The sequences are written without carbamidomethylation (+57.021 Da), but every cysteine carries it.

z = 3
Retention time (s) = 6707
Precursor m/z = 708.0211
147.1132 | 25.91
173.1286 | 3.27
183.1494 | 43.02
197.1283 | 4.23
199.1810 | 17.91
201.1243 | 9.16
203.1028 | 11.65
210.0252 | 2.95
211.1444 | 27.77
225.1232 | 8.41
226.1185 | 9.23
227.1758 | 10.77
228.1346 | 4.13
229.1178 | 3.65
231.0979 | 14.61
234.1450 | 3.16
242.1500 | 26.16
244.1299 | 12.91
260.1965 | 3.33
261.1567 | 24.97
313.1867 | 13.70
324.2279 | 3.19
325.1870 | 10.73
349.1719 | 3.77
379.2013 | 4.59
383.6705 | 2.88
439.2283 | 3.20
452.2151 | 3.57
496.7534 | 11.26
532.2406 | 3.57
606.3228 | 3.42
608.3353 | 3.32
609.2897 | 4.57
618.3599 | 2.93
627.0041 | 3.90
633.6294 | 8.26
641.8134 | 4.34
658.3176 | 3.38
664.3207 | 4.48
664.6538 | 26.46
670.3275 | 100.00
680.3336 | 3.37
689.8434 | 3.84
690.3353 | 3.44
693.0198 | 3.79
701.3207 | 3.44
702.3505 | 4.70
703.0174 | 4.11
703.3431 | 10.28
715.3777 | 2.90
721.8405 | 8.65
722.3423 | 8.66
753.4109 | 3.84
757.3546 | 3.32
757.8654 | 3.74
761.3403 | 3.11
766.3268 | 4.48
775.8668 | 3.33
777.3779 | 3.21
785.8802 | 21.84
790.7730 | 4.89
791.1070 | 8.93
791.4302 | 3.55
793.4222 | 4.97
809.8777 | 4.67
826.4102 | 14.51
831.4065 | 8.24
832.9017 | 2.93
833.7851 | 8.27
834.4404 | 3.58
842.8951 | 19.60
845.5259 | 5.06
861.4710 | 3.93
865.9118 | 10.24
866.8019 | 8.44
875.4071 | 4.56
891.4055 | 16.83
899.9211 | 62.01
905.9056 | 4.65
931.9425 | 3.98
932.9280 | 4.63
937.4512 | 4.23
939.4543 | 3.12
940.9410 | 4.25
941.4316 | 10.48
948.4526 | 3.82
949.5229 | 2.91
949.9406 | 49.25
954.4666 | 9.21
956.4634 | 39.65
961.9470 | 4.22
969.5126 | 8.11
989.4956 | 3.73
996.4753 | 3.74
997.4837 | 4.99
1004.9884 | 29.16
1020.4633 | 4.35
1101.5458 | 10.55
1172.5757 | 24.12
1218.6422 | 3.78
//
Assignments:
147.1132	y1
183.1494	a2
211.1444	b2
244.1299	y2-NH3
261.1567	y2
324.2279	b3
325.1870	int. PLN
439.2283	int. PLNN
608.3353	y5
670.3275	y18^3+
702.3505	prec-NH3^3+
721.8405	y12^2+
722.3423	y12^2+ iso1
757.8654	b14^2+
785.8802	y14^2+
793.4222	y7
831.4065	b15^2+
842.8951	y15^2+
865.9118	b16-H2O^2+
891.4055	y16-NH3^2+
899.9211	y16^2+
956.4634	y17^2+
996.4753	y18-NH3^2+
1004.9884	y18^2+
Peptide candidates: {"IPLNNGAGCRFEGQFSINK": "99%"}
Formula: C92H144N28O28S
Calculated mass: 2121.0426 Da
Precursor error: -0.5 ppm
Matched intensity: 48%
From protein: Endoplasmic reticulum-Golgi intermediate compartment protein 1 (Ergic1, Q9DC16)
Protein positions: 107-125
Taxon: Mus musculus
Apparently also in the isolation window: LQAFQGYQVTMK (2+, m/z 707.36): b2 242.1500, b3 313.1867, y3 379.2013, y7 826.4102, y9 1101.5458, y10 1172.5757

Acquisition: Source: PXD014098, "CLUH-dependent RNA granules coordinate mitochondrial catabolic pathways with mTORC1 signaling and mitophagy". The biological source of the sample is Mus musculus. Conditions of this sample: material: primary hepatocytes; genotype: liver-specific Cluh knockout. Enzymatic digestion was performed using trypsin. For these measurements the instrument was Q Exactive and fragmentation was done by HCD.